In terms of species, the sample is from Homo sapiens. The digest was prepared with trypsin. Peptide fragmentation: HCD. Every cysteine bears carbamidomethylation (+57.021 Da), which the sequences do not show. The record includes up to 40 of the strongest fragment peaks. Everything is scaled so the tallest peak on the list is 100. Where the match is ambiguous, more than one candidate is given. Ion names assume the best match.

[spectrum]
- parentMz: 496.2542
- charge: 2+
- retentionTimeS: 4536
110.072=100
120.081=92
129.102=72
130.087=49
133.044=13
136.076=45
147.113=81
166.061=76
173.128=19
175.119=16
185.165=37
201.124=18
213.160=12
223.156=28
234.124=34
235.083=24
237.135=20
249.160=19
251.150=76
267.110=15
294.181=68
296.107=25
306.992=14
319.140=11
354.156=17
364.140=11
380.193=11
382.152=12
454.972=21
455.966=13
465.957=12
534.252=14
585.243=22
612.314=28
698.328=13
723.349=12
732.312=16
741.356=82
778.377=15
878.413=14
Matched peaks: {"147.113": "y1 +K", "294.181": "y2 +F", "612.314": "y5 +NGF", "741.356": "y6 +E", "878.413": "y7 +H", "251.150": "b2 +IH", "380.193": "b3 +E", "698.328": "b6 +NGF", "129.102": "y1-H2O", "130.087": "y1-NH3", "723.349": "y6-H2O", "223.156": "a2", "267.110": "int HE", "319.140": "int NGF", "110.072": "imm. H", "120.081": "imm. F"}
Possible peptides:
#1 IHENGFFK - 0.99
Modified residues: none | Formula: C47H66N12O12 | Calculated mass: 990.4923 Da | Precursor mass error: +1.5 ppm | Matched intensity: 59% | Backbone bonds with an ion: 5 of 7 | Residues whose order the peaks leave open: N4-F6